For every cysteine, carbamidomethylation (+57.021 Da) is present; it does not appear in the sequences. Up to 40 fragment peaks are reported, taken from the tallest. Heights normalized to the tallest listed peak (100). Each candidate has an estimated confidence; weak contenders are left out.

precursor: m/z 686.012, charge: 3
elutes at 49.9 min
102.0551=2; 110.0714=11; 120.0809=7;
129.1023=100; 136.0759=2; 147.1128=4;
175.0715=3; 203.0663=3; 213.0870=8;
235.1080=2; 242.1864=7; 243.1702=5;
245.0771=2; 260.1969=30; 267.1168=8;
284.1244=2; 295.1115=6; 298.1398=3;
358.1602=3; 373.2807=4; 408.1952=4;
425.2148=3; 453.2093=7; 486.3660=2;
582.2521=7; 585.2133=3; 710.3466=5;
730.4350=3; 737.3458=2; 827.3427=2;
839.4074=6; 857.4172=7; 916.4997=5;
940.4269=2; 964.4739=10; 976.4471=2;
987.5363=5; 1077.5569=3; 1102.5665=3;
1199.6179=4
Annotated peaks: 260.1969 y2 +KI | 373.2807 y3 +L | 486.3660 y4 +L | 730.4350 y6 +DE | 916.4997 y8 +GE | 987.5363 y9 +A | 1102.5665 y10 +D | 1199.6179 y11 +P | 203.0663 b2 +DS | 453.2093 b4 +LH | 582.2521 b5 +E | 710.3466 b6 +K | 857.4172 b7 +F | 242.1864 y2-H2O | 243.1702 y2-NH3 | 298.1398 b3-H2O | 839.4074 b7-H2O | 175.0715 a2 | 425.2148 a4 | 213.0870 internal PD | 245.0771 internal ED | 284.1244 internal PDA | 358.1602 internal DEL | 585.2133 internal PDAGED | 102.0551 Imm-E | 110.0714 Imm-H | 120.0809 Imm-F
ID: DSLHEKFPDAGEDELLKI 99%
Modifications: none
Calculated monoisotopic mass: 2055.0161 Da
From protein: Ras GTPase-activating-like protein IQGAP1 (IQGAP1, P46940)
Location: 1169-1186
Species: Homo sapiens
Observed mass: 2055.014 Da

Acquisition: The material is from Homo sapiens. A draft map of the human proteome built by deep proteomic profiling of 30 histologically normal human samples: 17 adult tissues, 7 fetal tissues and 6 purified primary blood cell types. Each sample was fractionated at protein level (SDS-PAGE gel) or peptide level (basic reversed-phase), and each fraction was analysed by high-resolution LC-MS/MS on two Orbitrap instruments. Sample details: clinical group: histologically normal; time: adult; material: B cells; extract: basic reversed-phase peptide fractionation; method: basic reversed-phase fractionation, LTQ Orbitrap Velos; fraction: 32. Fragmentation used: HCD.